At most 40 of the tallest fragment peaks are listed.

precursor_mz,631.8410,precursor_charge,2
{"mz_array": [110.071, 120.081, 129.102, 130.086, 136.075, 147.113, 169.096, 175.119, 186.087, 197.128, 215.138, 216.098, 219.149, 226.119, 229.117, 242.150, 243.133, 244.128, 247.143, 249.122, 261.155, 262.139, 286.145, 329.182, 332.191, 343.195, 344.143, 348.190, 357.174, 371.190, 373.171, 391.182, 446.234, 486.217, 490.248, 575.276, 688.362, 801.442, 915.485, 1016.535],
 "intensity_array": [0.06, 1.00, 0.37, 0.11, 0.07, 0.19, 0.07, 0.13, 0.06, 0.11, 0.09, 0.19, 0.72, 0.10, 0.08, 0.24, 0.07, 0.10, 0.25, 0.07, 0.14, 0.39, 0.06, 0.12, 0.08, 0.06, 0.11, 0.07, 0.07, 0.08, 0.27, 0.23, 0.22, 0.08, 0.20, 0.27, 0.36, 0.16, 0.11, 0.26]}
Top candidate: VFTNLLENANK (almost certain)
Modified residues: none
Formula: C56H91N15O18
Monoisotopic mass: 1261.6667 Da
Precursor error: +0.6 ppm
Residues the ladder does not order: V1-F2
Assignments:
120.081 imm F
129.102 y1-H2O
130.086 y1-NH3
147.113 y1
186.087 NA internal
215.138 LE-CO internal
216.098 TN internal
219.149 a2
243.133 LE internal
244.128 y2-NH3
247.143 b2
249.122 FT internal
261.155 y2
329.182 TNL internal
332.191 y3
348.190 b3
357.174 LEN internal
446.234 y4
575.276 y5
688.362 y6
801.442 y7
915.485 y8
1016.535 y9

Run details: The sample was digested using trypsin. MS2 spectra: HCD, acquired on Q Exactive.